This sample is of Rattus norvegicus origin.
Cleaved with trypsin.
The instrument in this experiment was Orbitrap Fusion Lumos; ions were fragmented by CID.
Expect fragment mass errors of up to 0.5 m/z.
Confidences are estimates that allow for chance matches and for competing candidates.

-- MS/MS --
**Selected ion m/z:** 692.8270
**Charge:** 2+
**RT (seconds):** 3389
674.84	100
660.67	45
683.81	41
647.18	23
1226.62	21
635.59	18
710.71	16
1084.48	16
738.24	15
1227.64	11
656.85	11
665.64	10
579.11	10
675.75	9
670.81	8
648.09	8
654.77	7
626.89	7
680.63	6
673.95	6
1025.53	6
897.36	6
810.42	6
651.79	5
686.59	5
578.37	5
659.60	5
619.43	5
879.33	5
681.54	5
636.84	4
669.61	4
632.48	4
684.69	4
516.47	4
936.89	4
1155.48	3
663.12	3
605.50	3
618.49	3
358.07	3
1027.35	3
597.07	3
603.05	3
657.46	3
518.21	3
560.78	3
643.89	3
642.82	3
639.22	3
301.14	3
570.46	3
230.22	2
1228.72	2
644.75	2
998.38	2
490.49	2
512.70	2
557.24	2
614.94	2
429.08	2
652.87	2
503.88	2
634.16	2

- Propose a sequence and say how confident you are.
  (tmt)-AGC(cam)EYSQQGR
Match confidence: 99%
Competing matches: none

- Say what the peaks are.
  - 301.14: b1
- 518.21: b3
- 557.24: y5-H2O
- 619.43: a4
- 647.18: b4
- 648.09: b4+i
- 683.81: prec-H2O(2+)
- 738.24: y6
- 810.42: b5
- 879.33: b6-H2O
- 897.36: b6
- 1025.53: b7
- 1027.35: y8
- 1084.48: y9

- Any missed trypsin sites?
  No missed cleavages.

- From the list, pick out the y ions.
  y6, y8 and y9.